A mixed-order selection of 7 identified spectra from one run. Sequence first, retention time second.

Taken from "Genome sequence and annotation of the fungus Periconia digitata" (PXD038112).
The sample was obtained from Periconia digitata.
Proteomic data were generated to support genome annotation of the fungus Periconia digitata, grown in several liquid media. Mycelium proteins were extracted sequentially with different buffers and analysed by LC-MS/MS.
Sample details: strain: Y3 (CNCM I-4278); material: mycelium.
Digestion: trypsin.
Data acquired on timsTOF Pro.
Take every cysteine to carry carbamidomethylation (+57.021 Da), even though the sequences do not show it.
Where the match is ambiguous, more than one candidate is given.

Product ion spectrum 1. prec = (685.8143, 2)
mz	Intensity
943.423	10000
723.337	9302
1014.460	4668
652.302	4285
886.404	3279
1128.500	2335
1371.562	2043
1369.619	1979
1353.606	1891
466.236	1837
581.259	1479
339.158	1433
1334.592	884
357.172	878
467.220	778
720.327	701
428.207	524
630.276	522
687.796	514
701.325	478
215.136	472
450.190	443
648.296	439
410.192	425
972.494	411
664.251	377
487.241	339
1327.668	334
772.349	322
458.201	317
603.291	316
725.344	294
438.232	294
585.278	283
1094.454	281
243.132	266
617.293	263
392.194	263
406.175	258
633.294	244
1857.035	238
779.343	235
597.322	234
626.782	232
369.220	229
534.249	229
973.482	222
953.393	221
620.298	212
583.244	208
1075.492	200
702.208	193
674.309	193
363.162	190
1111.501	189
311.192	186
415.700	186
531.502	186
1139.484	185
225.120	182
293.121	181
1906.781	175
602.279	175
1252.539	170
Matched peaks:
m/z 466.236: y4
m/z 581.259: y5
m/z 652.302: y6
m/z 723.337: y7
m/z 886.404: y8
m/z 943.423: y9
m/z 1014.460: y10
m/z 1128.500: y11
m/z 243.132: b2
m/z 357.172: b3
m/z 428.207: b4
m/z 648.296: b6
m/z 392.194: y3-NH3
m/z 225.120: b2-H2O
m/z 339.158: b3-H2O
m/z 467.220: b5-H2O
m/z 630.276: b6-H2O
m/z 701.325: b7-H2O
m/z 772.349: b8-H2O
m/z 215.136: a2
m/z 620.298: a6
m/z 363.162: internal-AGYA
Hits:
1. ELNAGYAADGYAR (confidence 99%)
RT: 17.9 min

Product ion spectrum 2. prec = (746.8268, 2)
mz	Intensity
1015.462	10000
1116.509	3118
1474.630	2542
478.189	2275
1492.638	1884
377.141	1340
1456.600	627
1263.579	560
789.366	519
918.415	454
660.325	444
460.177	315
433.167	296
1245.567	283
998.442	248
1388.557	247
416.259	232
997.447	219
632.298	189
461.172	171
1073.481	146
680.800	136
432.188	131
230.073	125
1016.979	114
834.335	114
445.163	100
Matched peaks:
m/z 416.259: y3
m/z 660.325: y5
m/z 789.366: y6
m/z 918.415: y7
m/z 1015.462: y8
m/z 1116.509: y9
m/z 1263.579: y10
m/z 632.298: y10++
m/z 230.073: b2
m/z 377.141: b3
m/z 478.189: b4
m/z 997.447: y8-H2O
m/z 998.442: y8-NH3
m/z 1245.567: y10-H2O
m/z 680.800: y11-H2O++
m/z 460.177: b4-H2O
m/z 1492.638: precursor
Hits:
1. NDFTPEEEDQIR (confidence 99%)
RT: 20.2 min

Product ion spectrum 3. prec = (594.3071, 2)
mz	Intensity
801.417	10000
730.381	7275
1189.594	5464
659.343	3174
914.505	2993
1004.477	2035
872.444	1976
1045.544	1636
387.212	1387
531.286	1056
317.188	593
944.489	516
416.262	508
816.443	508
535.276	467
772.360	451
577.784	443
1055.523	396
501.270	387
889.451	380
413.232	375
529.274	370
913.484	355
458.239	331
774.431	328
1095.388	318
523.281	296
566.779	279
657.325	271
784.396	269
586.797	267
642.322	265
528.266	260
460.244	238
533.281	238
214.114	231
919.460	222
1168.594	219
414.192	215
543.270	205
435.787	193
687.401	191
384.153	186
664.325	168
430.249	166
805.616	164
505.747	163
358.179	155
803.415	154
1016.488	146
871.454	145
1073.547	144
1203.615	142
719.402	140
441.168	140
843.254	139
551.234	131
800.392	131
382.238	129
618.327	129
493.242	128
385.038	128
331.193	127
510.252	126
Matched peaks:
m/z 317.188: y3
m/z 416.262: y4
m/z 531.286: y5
m/z 659.343: y6
m/z 730.381: y7
m/z 801.417: y8
m/z 914.505: y9
m/z 1045.544: y10
m/z 523.281: y10++
m/z 387.212: b4
m/z 458.239: b5
m/z 529.274: b6
m/z 772.360: b8
m/z 642.322: y6-NH3
m/z 784.396: y8-NH3
m/z 430.249: a5
Hits:
1. AAMLAAQDVAAR (confidence 99%)
RT: 18.5 min

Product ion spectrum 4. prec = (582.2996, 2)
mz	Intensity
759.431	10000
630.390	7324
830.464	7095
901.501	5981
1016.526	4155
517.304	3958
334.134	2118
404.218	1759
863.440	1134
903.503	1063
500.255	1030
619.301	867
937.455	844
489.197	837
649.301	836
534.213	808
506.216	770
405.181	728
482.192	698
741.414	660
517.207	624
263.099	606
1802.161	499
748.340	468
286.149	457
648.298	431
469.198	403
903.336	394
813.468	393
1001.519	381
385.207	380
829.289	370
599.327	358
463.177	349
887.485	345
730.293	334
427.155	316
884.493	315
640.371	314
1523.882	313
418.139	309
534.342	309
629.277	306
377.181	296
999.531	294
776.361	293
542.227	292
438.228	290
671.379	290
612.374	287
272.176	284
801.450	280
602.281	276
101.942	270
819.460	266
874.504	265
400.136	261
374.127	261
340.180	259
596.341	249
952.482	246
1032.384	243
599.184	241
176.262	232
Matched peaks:
m/z 404.218: y3
m/z 517.304: y4
m/z 630.390: y5
m/z 759.431: y6
m/z 830.464: y7
m/z 901.501: y8
m/z 1016.526: y9
m/z 263.099: b2
m/z 334.134: b3
m/z 405.181: b4
m/z 534.213: b5
m/z 286.149: y2-NH3
m/z 612.374: y5-H2O
m/z 741.414: y6-H2O
m/z 500.255: y9-NH3++
m/z 629.277: b6-H2O
m/z 377.181: a4
m/z 506.216: a5
m/z 385.207: internal-AAEL
Hits:
1. FDAAELITQR (confidence 99%)
RT: 30.3 min

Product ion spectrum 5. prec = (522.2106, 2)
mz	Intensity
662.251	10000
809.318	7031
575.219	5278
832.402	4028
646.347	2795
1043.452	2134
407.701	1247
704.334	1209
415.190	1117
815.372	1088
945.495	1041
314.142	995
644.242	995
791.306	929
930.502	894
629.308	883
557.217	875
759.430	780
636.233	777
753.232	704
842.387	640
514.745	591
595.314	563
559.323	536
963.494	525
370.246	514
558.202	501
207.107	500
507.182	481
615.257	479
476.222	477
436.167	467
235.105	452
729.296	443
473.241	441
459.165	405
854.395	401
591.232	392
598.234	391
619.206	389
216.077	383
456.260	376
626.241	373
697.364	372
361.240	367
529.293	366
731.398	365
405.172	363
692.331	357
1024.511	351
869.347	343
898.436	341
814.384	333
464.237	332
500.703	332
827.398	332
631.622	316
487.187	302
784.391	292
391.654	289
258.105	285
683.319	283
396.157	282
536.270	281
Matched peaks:
m/z 314.142: y3
m/z 415.190: y4
m/z 575.219: y5
m/z 662.251: y6
m/z 809.318: y7
m/z 235.105: b2
m/z 644.242: y6-H2O
m/z 791.306: y7-H2O
m/z 396.157: y7-H2O++
Hits:
1. AYFSCTSAH (confidence 99%)
RT: 12.6 min

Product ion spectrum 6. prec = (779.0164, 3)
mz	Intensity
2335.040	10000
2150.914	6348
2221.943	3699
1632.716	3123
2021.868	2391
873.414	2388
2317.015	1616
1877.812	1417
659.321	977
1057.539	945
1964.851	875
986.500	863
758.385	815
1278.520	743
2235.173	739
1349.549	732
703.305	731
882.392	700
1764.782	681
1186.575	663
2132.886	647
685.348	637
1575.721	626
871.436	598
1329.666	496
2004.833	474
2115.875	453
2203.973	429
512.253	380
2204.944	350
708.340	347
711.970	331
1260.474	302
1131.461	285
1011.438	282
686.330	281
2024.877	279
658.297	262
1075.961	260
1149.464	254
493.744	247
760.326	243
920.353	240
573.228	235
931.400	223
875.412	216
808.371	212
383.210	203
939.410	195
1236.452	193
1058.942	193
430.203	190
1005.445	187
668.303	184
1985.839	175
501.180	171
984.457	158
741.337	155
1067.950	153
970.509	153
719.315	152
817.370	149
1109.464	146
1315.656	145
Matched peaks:
m/z 383.210: y3
m/z 512.253: y4
m/z 659.321: y5
m/z 758.385: y6
m/z 873.414: y7
m/z 986.500: y8
m/z 1057.539: y9
m/z 1186.575: y10
m/z 708.340: y12++
m/z 1575.721: y13
m/z 1632.716: y14
m/z 882.392: y15++
m/z 1877.812: y16
m/z 939.410: y16++
m/z 1964.851: y17
m/z 2021.868: y18
m/z 1011.438: y18++
m/z 2150.914: y19
m/z 1075.961: y19++
m/z 2221.943: y20
m/z 703.305: b7
m/z 760.326: b8
m/z 920.353: b9
m/z 1149.464: b11
m/z 1349.549: b13
m/z 2004.833: y18-NH3
m/z 2132.886: y19-H2O
m/z 2204.944: y20-NH3
m/z 1131.461: b11-H2O
m/z 1260.474: b12-H2O
m/z 2335.040: precursor
Hits:
1. IAEGSNMGCTQEAIDVFEAHR (confidence 99%)
RT: 29.6 min

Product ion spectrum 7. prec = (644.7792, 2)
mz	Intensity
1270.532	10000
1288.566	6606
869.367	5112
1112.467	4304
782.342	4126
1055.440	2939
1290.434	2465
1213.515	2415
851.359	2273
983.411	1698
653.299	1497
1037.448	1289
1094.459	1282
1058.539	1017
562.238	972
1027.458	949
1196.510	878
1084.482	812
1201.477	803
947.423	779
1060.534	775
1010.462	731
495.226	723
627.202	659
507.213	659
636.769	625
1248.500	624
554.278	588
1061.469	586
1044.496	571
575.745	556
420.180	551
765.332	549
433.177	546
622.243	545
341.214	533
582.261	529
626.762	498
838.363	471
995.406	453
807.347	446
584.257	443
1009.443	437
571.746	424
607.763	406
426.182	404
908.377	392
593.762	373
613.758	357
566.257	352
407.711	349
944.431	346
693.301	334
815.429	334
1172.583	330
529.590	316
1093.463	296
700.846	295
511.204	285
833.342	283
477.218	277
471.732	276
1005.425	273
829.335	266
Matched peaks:
m/z 420.180: y4
m/z 507.213: y5
m/z 495.226: b5
m/z 582.261: b6
m/z 653.299: b7
m/z 782.342: b8
m/z 869.367: b9
m/z 1055.440: b10
m/z 1112.467: b11
m/z 1213.515: b12
m/z 1005.425: y10-H2O
m/z 571.746: y11-H2O++
m/z 477.218: b5-H2O
m/z 851.359: b9-H2O
m/z 426.182: b9-H2O++
m/z 1037.448: b10-H2O
m/z 1094.459: b11-H2O
m/z 1196.510: b12-NH3
Hits:
1. AGHQTSAESWGTG (confidence 99%)
RT: 10.7 min